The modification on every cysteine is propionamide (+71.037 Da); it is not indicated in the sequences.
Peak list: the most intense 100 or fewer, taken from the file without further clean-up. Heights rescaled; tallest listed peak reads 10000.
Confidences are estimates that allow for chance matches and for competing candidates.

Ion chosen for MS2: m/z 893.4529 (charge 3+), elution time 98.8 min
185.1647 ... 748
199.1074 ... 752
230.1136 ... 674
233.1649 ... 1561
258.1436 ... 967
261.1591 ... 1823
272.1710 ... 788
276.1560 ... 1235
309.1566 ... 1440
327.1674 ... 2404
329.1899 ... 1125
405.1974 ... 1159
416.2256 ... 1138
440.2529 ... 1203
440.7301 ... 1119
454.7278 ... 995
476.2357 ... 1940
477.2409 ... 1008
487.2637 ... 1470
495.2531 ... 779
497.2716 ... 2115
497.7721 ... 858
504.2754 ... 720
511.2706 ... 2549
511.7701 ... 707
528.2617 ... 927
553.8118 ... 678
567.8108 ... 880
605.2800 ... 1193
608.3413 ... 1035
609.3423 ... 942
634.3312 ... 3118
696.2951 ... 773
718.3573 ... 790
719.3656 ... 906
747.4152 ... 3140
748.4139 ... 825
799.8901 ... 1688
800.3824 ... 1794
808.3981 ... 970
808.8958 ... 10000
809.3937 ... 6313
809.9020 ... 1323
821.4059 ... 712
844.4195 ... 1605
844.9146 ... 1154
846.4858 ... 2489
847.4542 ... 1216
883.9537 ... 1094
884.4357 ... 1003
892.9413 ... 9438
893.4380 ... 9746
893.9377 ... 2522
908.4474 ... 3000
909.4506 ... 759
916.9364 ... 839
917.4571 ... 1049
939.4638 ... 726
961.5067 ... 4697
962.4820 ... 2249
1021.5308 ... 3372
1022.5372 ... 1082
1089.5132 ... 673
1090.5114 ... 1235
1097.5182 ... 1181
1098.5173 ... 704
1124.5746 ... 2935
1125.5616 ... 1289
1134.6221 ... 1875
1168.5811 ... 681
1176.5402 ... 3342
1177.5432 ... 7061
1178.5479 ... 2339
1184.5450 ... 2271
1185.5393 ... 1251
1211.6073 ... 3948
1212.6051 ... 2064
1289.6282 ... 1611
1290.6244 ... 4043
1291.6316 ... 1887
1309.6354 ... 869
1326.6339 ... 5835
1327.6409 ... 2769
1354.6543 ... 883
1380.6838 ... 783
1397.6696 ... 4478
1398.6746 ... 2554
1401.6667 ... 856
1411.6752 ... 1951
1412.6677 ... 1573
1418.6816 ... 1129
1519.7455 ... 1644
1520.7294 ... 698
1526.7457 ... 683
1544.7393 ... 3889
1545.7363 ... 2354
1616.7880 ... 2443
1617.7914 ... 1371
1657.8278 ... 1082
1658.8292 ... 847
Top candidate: HADKEDLVILFADSYDVLFASGPR 0.99
PTMs: none; Chemical formula: C122H184N30O38; Matched intensity: 36%; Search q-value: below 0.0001; Protein: Procollagen-lysine,2-oxoglutarate 5-dioxygenase 1 (PLOD1, Q02809); Organism: Homo sapiens; Precursor neutral mass: 2677.337 Da
Fragment ions:
- 272.17: y2+
- 309.16: y6-NH3++
- 329.19: y3+
- 405.20: b7++
- 416.23: y4+
- 454.73: b8++
- 487.26: y5+
- 511.27: b9++
- 511.77: b9++ M+1
- 567.81: b10++
- 634.33: y6+
- 696.30: b6+
- 747.42: y7+
- 748.41: y7+ M+1
- 846.49: y8+
- 908.45: b8+
- 909.45: b8+ M+1
- 916.94: b16++
- 961.51: y9+
- 1021.53: b9+
- 1022.54: b9+ M+1
- 1124.57: y10+
- 1134.62: b10+
- 1211.61: y11+
- 1212.61: y11+ M+1
- 1326.63: y12+
- 1327.64: y12+ M+1
- 1397.67: y13+
- 1398.67: y13+ M+1
- 1544.74: y14+
- 1545.74: y14+ M+1
- 1657.83: y15+
- 1658.83: y15+ M+1

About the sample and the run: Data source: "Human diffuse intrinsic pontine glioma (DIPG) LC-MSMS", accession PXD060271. Sample species: Homo sapiens. The protease used was trypsin. Instrument used: Q Exactive HF. Fragmentation used: HCD.